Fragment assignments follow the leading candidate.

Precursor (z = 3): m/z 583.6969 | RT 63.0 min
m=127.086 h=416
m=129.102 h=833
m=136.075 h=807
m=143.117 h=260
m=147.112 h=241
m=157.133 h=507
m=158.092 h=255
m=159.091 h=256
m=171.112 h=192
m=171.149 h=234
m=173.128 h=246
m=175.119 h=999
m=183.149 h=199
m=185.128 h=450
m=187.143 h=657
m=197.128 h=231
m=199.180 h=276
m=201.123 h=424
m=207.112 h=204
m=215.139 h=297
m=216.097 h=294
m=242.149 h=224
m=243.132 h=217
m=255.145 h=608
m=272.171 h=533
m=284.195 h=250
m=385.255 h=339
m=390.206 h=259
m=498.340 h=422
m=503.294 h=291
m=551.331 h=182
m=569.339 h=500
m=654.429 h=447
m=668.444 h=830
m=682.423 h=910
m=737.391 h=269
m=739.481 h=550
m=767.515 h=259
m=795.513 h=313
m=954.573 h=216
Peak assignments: 175.12 y1 +R, 272.17 y2 +P, 385.26 y3 +L, 498.34 y4 +L, 668.44 y6 +GL, 739.48 y7 +A, 954.57 y9 +SQ, 569.34 b5, 682.42 b6 +I, 795.51 b7 +L, 158.09 y1-NH3, 255.15 y2-NH3, 551.33 b5-H2O, 654.43 a6, 767.52 a7, 143.12 internal GL-CO, 171.11 internal GL, 173.13 internal LS-CO, 187.14 internal IT-CO, 197.13 internal IT-H2O, 201.12 internal LS, 215.14 internal IT, 216.10 internal SQ, 242.15 internal AGL, 284.20 internal GLL
Putative peptide: RPITTILSQAGLLLPR
ID confidence: near certain, 99%
Modifications: none; Molecular formula: C79H141N23O21; Monoisotopic mass: 1748.0672 Da; Error: +0.9 ppm; Cleavages seen: 9 of 15; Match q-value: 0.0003; Observed mass: 1748.069 Da; Residues whose order the peaks leave open: R1-T5, S8-Q9, G11-L12

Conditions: Enzyme: trypsin. Fragmentation = HCD.